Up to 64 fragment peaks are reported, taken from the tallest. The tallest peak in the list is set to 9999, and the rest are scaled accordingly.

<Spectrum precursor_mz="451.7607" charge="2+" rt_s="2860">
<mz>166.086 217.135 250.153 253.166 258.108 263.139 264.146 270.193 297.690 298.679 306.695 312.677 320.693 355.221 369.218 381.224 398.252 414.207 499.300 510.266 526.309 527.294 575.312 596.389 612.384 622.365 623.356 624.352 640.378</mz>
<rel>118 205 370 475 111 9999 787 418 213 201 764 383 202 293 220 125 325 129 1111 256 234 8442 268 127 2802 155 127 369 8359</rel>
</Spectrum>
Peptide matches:
  IRQELPF [98%]
Theoretical neutral mass: 901.5022 Da
Mass error: +5.2 ppm
Explained intensity: 89%
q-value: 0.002
Protein match: Adenylosuccinate lyase (ADSL, P30566)
Location: 373-379
Protein's organism: Homo sapiens
Measured neutral mass: 901.507 Da
Residues the ladder does not order: I1-R2
Peak identities:
166.086,y1
253.166,b2-NH3
258.108,internal-QE
263.139,y2
270.193,b2
320.693,b5(2+)
369.218,b6(2+)
381.224,b3-NH3
398.252,b3
414.207,internal-RQE
499.300,a4
510.266,b4-NH3
527.294,b4
612.384,a5
622.365,b5-H2O
623.356,b5-NH3
640.378,b5

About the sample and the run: Sample source (organism): Homo sapiens. Digest: trypsin. Spectra from Q Exactive, fragmentation method HCD.